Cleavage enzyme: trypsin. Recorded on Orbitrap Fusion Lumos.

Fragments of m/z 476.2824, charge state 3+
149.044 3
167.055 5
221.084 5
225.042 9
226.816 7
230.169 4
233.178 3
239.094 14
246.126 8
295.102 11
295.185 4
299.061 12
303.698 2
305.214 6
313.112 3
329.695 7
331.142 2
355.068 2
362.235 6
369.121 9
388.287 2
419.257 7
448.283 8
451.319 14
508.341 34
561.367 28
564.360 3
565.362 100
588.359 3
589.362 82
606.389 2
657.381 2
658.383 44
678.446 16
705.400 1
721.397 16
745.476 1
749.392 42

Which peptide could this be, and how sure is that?
(tmtpro)-GGGLC(cam)LGGK(tmtpro)
Probability correct: 0.99

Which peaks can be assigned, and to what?
y1 (451.319); y2 (508.341); y3 (565.362); y4 (678.446); b1 (362.235); b2 (419.257); b4 (589.362); b5 (749.392); a3 (448.283); a4 (561.367); a5 (721.397); internal GLC(cam) (331.142); cleaved tag (305.214)